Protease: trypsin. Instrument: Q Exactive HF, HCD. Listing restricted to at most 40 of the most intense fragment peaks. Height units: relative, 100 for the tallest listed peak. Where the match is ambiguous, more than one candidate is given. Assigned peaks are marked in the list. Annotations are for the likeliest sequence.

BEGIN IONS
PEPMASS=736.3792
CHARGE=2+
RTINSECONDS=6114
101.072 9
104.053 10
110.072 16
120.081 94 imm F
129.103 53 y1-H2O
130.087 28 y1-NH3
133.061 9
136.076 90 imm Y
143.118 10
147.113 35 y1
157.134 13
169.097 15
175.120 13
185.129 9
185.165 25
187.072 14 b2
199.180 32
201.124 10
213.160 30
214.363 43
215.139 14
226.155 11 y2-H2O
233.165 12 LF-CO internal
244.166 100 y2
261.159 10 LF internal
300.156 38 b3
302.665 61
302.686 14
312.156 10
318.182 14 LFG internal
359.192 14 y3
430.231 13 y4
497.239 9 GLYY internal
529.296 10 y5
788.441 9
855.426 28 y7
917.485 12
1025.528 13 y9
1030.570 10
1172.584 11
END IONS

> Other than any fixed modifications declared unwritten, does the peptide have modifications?
No, none to report.

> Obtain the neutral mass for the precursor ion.
It is 1470.744 Da, since (m/z − 1.00728) × 2 gives that value.

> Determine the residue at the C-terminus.
It is lysine (K).

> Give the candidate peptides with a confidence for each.
- ADLFGLYYVADPK	0.99